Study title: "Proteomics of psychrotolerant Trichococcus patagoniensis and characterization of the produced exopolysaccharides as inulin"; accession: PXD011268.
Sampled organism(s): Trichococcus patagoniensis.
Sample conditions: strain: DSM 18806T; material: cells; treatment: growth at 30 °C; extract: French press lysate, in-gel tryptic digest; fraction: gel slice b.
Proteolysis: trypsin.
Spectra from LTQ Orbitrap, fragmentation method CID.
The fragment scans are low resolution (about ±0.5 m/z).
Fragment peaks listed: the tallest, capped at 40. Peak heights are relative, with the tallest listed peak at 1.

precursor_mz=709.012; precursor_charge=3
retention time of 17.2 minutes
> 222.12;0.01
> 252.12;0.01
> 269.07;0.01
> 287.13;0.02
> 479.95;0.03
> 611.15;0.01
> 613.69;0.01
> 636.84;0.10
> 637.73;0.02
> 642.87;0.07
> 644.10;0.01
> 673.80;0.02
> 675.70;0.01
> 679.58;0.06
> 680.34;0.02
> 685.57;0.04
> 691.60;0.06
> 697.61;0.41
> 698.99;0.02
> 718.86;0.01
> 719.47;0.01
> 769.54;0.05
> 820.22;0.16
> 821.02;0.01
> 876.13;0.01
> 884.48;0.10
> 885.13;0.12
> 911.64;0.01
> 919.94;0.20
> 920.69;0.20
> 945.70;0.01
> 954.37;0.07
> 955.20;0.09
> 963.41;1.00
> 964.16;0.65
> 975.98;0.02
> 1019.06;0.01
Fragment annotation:
636.84 y16-H2O^3+
642.87 y16^3+
685.57 y17^3+
769.54 y12^2+
820.22 y13^2+
884.48 y14^2+
919.94 y15^2+
954.37 y16-H2O^2+
963.41 y16^2+
Rank 1: AQSAETTSEFDREKLQER
Conf.: 0.99
Molecular formula: C87H141N27O35
Calculated monoisotopic mass: 2124.0083 Da
Intensity explained: 49%
Bond coverage: 6 of 17
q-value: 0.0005
Measured neutral mass: 2124.014 Da